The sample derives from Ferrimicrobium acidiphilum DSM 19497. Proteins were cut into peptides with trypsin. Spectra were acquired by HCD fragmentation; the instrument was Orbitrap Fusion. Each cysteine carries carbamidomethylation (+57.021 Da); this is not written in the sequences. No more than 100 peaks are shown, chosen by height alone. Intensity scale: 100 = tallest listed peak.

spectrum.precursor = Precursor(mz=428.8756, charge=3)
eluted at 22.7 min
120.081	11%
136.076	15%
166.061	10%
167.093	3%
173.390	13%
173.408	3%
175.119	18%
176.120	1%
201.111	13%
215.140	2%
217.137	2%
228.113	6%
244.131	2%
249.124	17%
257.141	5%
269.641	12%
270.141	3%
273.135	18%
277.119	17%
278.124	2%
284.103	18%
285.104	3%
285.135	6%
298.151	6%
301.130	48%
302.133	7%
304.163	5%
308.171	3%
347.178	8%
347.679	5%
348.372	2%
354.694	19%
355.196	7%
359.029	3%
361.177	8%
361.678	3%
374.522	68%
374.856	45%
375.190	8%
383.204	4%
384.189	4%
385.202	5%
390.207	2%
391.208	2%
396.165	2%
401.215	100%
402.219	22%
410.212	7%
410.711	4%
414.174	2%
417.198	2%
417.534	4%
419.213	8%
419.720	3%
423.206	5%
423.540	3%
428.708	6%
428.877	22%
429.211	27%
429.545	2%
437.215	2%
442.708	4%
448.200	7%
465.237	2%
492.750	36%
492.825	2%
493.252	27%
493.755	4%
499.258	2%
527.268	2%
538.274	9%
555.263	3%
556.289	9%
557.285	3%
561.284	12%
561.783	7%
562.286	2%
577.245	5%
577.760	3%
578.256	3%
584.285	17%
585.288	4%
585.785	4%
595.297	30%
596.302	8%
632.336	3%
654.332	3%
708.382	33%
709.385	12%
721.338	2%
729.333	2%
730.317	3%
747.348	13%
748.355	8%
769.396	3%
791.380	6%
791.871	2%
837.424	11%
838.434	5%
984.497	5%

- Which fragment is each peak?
  120.081 imm(F); 136.076 imm(Y); 175.119 y1; 176.120 y1 isotope; 201.111 y3++; 249.124 int FE-CO; 257.141 int HF-CO; 269.641 y4++; 270.141 y4++ isotope; 273.135 a2; 277.119 int FE; 278.124 int FE isotope; 285.135 int HF; 298.151 y5++; 301.130 b2; 302.133 b2 isotope; 304.163 y2; 308.171 int LGH; 354.694 y6++; 355.196 y6++ isotope; 374.522 y9+++; 374.856 y9+++ isotope; 375.190 y9+++ 2nd isotope; 383.204 y3-H2O; 384.189 y3-NH3; 390.207 int FEL; 401.215 y3; 402.219 y3 isotope; 410.212 y7-H2O++; 410.711 y7-H2O++ isotope; 419.213 y7++; 423.206 precursor-NH3+++; 423.540 precursor-NH3+++ isotope; 428.877 precursor+++; 429.211 precursor+++ isotope; 429.545 precursor+++ 2nd isotope; 437.215 int ELGH; 442.708 b7++; 448.200 b3; 492.750 y8++; 493.252 y8++ isotope; 493.755 y8++ 2nd isotope; 538.274 y4; 561.284 y9++; 561.783 y9++ isotope; 562.286 y9++ 2nd isotope; 577.245 b4; 595.297 y5; 596.302 y5 isotope; 708.382 y6; 709.385 y6 isotope; 729.333 b6-H2O; 747.348 b6; 748.355 b6 isotope; 837.424 y7; 838.434 y7 isotope; 984.497 y8

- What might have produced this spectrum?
  1) YHFELGHPER - 0.99